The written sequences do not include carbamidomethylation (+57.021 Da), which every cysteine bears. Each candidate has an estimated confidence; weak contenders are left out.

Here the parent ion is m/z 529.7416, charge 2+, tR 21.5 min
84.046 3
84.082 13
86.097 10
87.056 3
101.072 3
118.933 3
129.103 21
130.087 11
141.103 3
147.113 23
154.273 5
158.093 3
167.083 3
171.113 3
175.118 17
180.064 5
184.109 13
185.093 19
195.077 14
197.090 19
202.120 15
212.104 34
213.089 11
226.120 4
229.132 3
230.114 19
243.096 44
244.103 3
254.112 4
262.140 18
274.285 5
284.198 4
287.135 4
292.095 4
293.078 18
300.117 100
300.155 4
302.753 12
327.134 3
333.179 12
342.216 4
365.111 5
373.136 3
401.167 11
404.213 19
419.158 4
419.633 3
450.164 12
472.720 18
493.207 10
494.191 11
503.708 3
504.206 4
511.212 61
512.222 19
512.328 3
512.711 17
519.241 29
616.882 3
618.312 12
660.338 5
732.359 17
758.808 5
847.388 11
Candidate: NPDNVDAADK
Match confidence: 99%
Mods: none
Molecular formula: C42H67N13O19
Intensity explained: 34%
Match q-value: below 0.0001
Precursor neutral mass: 1057.469 Da
Order not shown by the fragments: none
Interpreted peaks: 84.082 [K-NH3 immonium], 87.056 [a1], 129.103 [y1-H2O], 130.087 [y1-NH3], 147.113 [y1], 184.109 [a2], 195.077 [b2-NH3], 212.104 [b2], 262.140 [y2], 327.134 [b3], 333.179 [y3], 373.136 [internal DAAD], 404.213 [y4], 472.720 [y9 2+], 519.241 [y5], 618.312 [y6], 732.359 [y7], 847.388 [y8]

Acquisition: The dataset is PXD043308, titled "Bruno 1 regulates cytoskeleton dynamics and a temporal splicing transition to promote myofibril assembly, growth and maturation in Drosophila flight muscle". Species of origin: Drosophila melanogaster. The sample: material: flight muscle. The proteins had been digested by trypsin. Mass spectrometer: Q Exactive HF. Fragmentation method: HCD.